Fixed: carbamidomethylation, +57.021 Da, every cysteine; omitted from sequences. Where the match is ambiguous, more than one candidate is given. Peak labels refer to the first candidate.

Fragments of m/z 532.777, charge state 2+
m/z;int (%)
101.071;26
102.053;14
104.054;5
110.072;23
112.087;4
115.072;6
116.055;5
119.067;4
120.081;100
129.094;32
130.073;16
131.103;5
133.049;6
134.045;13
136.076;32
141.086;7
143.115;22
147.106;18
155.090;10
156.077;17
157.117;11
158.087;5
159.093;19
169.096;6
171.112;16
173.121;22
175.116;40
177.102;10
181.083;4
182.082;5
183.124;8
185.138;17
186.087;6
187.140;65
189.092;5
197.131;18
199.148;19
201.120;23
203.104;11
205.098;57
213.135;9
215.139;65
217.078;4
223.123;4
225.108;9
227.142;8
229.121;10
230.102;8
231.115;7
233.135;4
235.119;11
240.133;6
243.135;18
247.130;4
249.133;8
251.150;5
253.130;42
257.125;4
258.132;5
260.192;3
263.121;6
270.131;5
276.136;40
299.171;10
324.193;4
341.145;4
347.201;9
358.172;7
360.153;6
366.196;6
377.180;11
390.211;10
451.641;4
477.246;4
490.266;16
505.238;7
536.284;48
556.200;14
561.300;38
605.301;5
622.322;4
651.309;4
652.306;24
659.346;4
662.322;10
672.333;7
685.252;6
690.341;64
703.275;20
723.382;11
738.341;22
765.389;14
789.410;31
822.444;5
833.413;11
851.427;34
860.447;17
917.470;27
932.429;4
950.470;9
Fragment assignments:
* 175.116 = y1
* 377.180 = y3
* 490.266 = y4
* 561.300 = y5
* 690.341 = y6
* 789.410 = y7
* 860.447 = y8
* 917.470 = y9
* 205.098 = b2
* 276.136 = b3
* 360.153 = y3-NH3
* 672.333 = y6-H2O
* 177.102 = a2
* 112.087 = R-NH3 immonium
* 120.081 = F immonium
Peptide candidates: {"FGAVEAISDR": "90%"}
Modifications: none | Molecular formula: C46H73N13O16 | Theoretical neutral mass: 1063.5298 Da | Share of listed intensity explained: 30% | Backbone bonds with an ion: 8 of 9 | Taxon: Homo sapiens | Peptide ends: one end was not made by the enzyme | Residues the ladder does not order: S8-D9

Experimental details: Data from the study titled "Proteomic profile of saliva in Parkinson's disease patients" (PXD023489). The sample comes from Homo sapiens. Saliva in urea buffer, reduced with TCEP, alkylated with IAA, SP3 bead cleanup, trypsin/Lys-C digestion; nanoAcquity BEH C18 nanoLC (160 min gradient) coupled to Q Exactive, data-dependent top-12, label-free. The protein sample was treated with trypsin for digestion. Instrument | Q Exactive.